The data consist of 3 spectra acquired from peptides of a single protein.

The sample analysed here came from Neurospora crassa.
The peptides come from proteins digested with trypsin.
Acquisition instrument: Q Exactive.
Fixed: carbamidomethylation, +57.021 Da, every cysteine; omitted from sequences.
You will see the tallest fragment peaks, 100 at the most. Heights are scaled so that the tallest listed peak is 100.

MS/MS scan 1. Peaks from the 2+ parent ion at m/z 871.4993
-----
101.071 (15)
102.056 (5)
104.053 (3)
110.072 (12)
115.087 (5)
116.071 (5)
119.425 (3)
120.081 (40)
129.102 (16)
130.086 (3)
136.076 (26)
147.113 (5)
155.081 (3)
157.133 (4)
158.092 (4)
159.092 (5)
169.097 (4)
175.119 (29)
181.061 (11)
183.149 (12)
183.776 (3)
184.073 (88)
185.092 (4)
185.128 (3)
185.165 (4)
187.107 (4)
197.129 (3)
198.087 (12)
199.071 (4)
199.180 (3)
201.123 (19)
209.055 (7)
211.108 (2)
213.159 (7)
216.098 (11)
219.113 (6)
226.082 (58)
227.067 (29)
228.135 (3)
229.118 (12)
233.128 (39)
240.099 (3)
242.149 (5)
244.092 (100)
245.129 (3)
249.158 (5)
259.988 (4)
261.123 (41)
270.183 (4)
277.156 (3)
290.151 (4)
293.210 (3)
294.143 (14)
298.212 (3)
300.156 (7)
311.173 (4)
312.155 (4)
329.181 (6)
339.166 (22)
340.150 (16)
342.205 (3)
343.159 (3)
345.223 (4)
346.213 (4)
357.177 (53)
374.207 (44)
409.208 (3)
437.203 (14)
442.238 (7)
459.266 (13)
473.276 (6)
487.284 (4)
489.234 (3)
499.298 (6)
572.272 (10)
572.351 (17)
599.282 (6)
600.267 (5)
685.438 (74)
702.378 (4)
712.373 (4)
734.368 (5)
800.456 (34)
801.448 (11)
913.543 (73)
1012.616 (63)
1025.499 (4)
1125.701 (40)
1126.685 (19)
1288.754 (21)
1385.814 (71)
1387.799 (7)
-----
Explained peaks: 175.119 y1; 345.223 y3; 459.266 y4; 572.351 y5; 685.438 y6; 800.456 y7; 913.543 y8; 1012.616 y9; 1125.701 y10; 1288.754 y11; 1385.814 y12; 244.092 b2; 357.177 b3; 158.092 y1-NH3; 442.238 y4-NH3; 226.082 b2-H2O; 227.067 b2-NH3; 339.166 b3-H2O; 340.150 b3-NH3; 437.203 b4-NH3; 599.282 b5-H2O; 600.267 b5-NH3; 712.373 b6-H2O; 101.071 a1; 216.098 a2; 329.181 a3; 185.165 LV-CO internal; 201.123 DL-CO internal; 213.159 LV internal; 228.135 LN internal; 229.118 DL internal; 233.128 PY-CO internal; 249.158 YL-CO internal; 261.123 PY internal; 277.156 YL internal; 342.205 LDL internal; 374.207 LPY internal; 473.276 PYLV internal; 489.234 DLPY internal; 136.076 imm Y
Putative peptide: QDLPYLVLDLLNGLR (99%)

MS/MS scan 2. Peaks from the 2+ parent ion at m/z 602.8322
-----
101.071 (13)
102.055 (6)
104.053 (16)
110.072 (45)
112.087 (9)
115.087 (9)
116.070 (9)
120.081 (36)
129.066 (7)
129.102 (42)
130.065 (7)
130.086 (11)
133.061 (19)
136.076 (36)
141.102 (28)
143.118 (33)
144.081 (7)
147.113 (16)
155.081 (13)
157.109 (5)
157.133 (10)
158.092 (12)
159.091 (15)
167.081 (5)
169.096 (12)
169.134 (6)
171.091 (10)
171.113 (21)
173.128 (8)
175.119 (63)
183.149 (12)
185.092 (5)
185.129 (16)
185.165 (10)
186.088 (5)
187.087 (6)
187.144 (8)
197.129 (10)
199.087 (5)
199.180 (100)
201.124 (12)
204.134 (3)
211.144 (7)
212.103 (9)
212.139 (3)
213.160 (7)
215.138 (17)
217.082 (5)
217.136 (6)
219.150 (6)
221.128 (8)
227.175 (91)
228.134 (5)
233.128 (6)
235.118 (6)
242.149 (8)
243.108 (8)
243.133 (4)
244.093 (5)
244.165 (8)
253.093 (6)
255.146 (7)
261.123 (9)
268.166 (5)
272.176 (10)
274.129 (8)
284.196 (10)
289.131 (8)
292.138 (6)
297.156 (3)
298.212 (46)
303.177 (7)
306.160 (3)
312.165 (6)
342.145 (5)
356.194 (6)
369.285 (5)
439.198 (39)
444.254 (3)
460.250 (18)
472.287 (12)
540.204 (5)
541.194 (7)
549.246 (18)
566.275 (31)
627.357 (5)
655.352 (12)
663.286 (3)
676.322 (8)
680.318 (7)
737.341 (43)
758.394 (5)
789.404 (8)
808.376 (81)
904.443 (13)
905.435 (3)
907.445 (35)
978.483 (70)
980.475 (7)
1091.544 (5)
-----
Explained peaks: 175.119 y1; 306.160 y2; 566.275 y4; 680.318 y5; 737.341 y6; 808.376 y7; 907.445 y8; 978.483 y9; 227.175 b2; 298.212 b3; 157.109 y1-H2O; 158.092 y1-NH3; 289.131 y2-NH3; 549.246 y4-NH3; 663.286 y5-NH3; 199.180 a2; 101.071 AG-CO internal; 129.066 AG internal; 143.118 AV-CO internal; 157.133 LA-CO internal; 171.113 AV internal; 185.129 LA internal; 212.103 NP internal; 228.134 VAG internal; 233.128 PY-CO internal; 242.149 AVA internal; 243.108 AGN internal; 261.123 PY internal; 284.196 LAV internal; 104.053 imm M; 112.087 imm R-NH3; 136.076 imm Y
Putative peptide: LLAVAGNPYMR (99%)

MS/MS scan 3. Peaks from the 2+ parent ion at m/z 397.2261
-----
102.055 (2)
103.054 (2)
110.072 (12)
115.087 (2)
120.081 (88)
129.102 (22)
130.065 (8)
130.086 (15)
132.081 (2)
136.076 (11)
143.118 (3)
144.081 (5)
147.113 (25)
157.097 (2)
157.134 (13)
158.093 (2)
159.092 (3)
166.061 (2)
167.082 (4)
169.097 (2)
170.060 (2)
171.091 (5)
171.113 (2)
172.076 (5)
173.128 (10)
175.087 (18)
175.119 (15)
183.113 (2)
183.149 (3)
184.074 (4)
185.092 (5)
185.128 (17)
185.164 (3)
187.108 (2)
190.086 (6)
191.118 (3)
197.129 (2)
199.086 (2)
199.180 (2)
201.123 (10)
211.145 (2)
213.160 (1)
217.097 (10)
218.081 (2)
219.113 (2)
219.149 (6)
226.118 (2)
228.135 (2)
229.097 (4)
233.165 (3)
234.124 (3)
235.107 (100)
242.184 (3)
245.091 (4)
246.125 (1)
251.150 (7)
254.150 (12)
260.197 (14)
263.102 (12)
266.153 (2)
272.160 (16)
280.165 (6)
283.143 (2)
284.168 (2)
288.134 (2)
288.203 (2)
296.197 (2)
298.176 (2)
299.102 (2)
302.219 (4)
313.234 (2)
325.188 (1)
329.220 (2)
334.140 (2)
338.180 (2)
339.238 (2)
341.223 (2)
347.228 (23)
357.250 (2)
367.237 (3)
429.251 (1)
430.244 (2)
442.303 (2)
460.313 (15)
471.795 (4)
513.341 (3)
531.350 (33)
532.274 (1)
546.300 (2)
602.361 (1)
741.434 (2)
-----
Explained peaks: 147.113 y1; 260.197 y2; 347.228 y3; 460.313 y4; 531.350 y5; 263.102 b2; 334.140 b3; 129.102 y1-H2O; 130.086 y1-NH3; 242.184 y2-H2O; 329.220 y3-H2O; 442.303 y4-H2O; 513.341 y5-H2O; 245.091 b2-H2O; 235.107 a2; 157.134 AL-CO internal; 173.128 LS-CO internal; 183.113 LS-H2O internal; 185.128 AL internal; 191.118 FA-CO internal; 201.123 LS internal; 219.113 FA internal; 254.150 ALS-H2O internal; 272.160 ALS internal; 120.081 imm F
Putative peptide: DFALSLK (98%)

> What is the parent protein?
Ribosome biogenesis protein Urb1 (NCU16779, V5IMD8).

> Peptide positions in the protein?
QDLPYLVLDLLNGLR (272-286), DFALSLK (636-642), LLAVAGNPYMR (1081-1091).

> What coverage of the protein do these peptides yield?
covered=33; length=1186 residues; coverage=3%